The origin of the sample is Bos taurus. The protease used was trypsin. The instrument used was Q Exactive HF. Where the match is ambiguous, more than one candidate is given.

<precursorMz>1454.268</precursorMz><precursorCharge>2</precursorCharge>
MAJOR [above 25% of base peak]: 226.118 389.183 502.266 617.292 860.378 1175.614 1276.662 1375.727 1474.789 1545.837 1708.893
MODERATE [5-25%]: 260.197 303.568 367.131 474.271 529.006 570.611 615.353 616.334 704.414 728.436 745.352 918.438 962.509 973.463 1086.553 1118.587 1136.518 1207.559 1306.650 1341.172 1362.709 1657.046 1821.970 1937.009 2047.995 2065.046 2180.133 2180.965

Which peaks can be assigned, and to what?
226.118 is int(PQ) | 260.197 is y2 | 389.183 is int(PQY) | 502.266 is int(LPQY) | 615.353 is b5 | 617.292 is int(PQYLD) | 704.414 is y6 | 728.436 is b6 | 745.352 is int(PQYLDQ) | 962.509 is y8 | 1086.553 is b9 | 1118.587 is y10 | 1175.614 is y11 | 1276.662 is y12 | 1341.172 is y24 2+ | 1362.709 is b11 | 1375.727 is y13 | 1474.789 is y14 | 1545.837 is y15 | 1708.893 is y16 | 1821.970 is y17 | 1937.009 is y18 | 2065.046 is y19 | 2180.133 is y20

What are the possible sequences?
LLPQYLDQDLYAVVTGGVEETTELLK
Confidence: 0.99
Runners-up: none found

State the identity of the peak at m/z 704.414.
m/z 704.414 is labelled y6, which refers to the last 6 residues (TTELLK), charge 1+.

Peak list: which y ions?
y2, y6, y8, y10, y11, y12, y13, y14, y15, y16, y17, y18, y19, y20 and y24.

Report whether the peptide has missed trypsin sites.
No.

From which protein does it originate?
Aldehyde dehydrogenase family 3 member A2 (ALDH3A2, A0A3Q1LJ52), residues 195 to 220.